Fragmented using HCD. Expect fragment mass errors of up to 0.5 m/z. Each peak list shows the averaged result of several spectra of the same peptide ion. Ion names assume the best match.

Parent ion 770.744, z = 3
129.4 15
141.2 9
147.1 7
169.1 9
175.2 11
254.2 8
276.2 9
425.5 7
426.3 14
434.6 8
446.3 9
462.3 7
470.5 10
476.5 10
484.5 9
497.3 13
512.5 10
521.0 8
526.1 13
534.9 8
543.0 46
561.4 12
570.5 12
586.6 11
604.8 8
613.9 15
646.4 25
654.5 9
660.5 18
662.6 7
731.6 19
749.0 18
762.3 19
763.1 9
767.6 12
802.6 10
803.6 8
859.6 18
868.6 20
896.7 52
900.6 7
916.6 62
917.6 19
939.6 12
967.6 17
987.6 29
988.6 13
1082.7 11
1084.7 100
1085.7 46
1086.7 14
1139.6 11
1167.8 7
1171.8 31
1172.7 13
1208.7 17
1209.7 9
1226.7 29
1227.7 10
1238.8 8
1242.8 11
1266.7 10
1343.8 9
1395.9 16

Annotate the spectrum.
1084.7 y12; 916.6 y10; 1085.7 y12 13C; 543.0 y12²⁺; 1171.8 y13; 1226.7 b12; 987.6 y11; 868.6 b8; 917.6 y10 13C; 731.6 y7; 660.5 y6; 859.6 y9; 1208.7 b12-H2O; 967.6 b9; 613.9 b12²⁺; 988.6 y11 13C; 1172.7 y13 13C; 497.3 b4; 570.5 b11²⁺; 939.6 a9; 1139.6 b11; 175.2 y1; 586.6 y13²⁺; 1242.8 y14; 1227.7 b12 13C; 802.6 y8; 1343.8 y15; 276.2 y2; 1209.7 b12-H2O 13C; 446.3 y4; 484.5 b9²⁺; 534.9 b10²⁺; 662.6 b13²⁺

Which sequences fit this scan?
RKPDENGAVTASPAGGAATLGLTR (99%)

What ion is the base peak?
The peak at m/z 1084.7 belongs to y12, i.e. the last 12 residues (PAGGAATLGLTR), charge 1+.

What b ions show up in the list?
b4, b8, b9, b10, b11, b12 and b13.

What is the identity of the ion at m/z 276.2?
You are looking at y2 at m/z 276.2, which corresponds to the last 2 residues (TR), charge 1+.

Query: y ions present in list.
y1, y2, y4, y6, y7, y8, y9, y10, y11, y12, y13, y14 and y15.